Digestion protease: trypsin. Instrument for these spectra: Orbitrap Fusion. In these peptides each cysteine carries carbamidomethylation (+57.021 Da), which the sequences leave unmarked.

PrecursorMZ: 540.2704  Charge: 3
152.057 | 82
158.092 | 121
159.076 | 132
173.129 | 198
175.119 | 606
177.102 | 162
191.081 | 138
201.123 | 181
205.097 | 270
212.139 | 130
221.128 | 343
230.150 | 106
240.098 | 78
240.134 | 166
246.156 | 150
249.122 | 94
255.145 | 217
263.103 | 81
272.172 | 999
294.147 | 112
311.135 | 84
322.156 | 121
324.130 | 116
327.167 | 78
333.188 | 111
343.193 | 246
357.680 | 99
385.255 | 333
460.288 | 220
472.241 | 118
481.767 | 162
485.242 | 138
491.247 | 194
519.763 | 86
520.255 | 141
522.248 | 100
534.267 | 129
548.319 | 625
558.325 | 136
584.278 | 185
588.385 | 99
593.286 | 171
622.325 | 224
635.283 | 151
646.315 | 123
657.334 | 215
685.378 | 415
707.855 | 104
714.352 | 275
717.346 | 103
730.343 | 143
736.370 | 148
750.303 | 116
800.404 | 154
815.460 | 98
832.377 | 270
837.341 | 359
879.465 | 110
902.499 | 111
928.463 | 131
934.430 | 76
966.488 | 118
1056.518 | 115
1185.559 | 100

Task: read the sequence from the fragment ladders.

Precursor neutral mass is 1617.789 Da (m/z 540.2704, charge state 3+).

We read the y series from the C-terminus, starting from water plus a proton (19.018):
y1 175.119: +156.101 = R
y2 272.172: +97.053 = P
y3 385.255: +113.083 = L/I
y4 548.319: +163.064 = Y
y5 685.378: +137.059 = H
y6 800.404: +115.026 = D
y7 928.463: +128.059 = Q
y8 1056.518: +128.055 = Q
y9 1185.559: +129.041 = E
Last y -> MH+ (whole peptide): 433.24 = a gap, left open

b series (read from the N-terminus; start 1.007, a proton):
b2 205.097: +204.090 = possibly F + G
b 934.430: +729.333 = a gap, left open

Between the cleavages of b 205.097 and y 1185.559, by the precursor mass: 229.15 = possibly K + T

So far the sequence reads <gap 204.090><gap 229.15>EQQDHYLPR, with masses in place of the unread parts. L = Leu or Ile.

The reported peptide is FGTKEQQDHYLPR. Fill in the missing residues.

FG weighs 204.090, for the gap of 204.090.
TK weighs 229.143, for the gap of 229.15.
Whole peptide: calculated 1617.790 Da, measured 1617.789.

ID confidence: 0.99
Marked peaks: 158.092 [y1-NH3], 159.076 [int. GT], 175.119 [y1], 177.102 [a2], 205.097 [b2], 212.139 [int. TK-H2O], 230.150 [int. TK], 255.145 [y2-NH3], 272.172 [y2], 343.193 [y5²⁺], 385.255 [y3], 472.241 [y11³⁺], 491.247 [y12³⁺], 519.763 [y8-H2O²⁺], 520.255 [y8-NH3²⁺], 534.267 [parent-H2O³⁺], 548.319 [y4], 584.278 [y9-H2O²⁺], 593.286 [y9²⁺], 657.334 [y10²⁺], 685.378 [y5], 707.855 [y11²⁺], 736.370 [y12²⁺], 800.404 [y6], 928.463 [y7], 934.430 [b8], 1056.518 [y8], 1185.559 [y9]